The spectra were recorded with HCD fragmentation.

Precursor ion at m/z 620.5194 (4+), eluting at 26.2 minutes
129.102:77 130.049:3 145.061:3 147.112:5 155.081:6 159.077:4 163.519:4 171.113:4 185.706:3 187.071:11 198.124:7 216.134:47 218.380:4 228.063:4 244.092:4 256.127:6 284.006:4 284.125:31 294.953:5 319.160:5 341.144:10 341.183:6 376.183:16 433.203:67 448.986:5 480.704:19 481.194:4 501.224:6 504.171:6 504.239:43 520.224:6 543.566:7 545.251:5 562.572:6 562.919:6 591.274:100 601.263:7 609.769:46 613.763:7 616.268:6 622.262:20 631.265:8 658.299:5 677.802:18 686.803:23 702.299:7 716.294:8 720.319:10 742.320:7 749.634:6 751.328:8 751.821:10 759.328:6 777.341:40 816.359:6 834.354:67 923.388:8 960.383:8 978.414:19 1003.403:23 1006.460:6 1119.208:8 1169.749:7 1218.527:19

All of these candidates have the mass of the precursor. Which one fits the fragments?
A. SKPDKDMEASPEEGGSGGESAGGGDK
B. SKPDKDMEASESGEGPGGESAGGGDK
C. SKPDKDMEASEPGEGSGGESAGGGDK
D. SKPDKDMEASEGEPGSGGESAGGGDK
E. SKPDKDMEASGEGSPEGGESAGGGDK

SKPDKDMEASEPGEGSGGESAGGGDK, labeled C. A count of matched b and y ions gives 16 for A, 14 for B, 20 for C, 18 for D and 11 for E.

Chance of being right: 0.99
Fragment annotation:
591.274,y7
129.102,y1-H2O
834.354,y10
433.203,y5
216.134,b2
609.769,b11 2+
504.239,y6
777.341,y9
284.125,int EPG
686.803,b13 2+
622.262,y15-H2O 2+
1218.527,b11
978.414,y12
480.704,y12-H2O 2+
677.802,b13-H2O 2+
376.183,y4
187.071,int GE
720.319,y8
341.144,int PGEG
631.265,y15 2+
960.383,y12-H2O
716.294,int PDKDME
751.328,b14 2+
601.263,b11-NH3 2+
742.320,b14-H2O 2+
702.299,y8-H2O
198.124,b2-H2O
816.359,y10-H2O
759.328,y9-H2O
501.224,b14 3+
520.224,b15 3+
155.081,int PG
341.183,int KPD
616.268,parent-NH3 4+
658.299,b12 2+
147.112,y1
545.251,b10 2+
319.160,y3
481.194,y12-NH3 2+
244.092,int GEG
159.077,int AS
145.061,int GS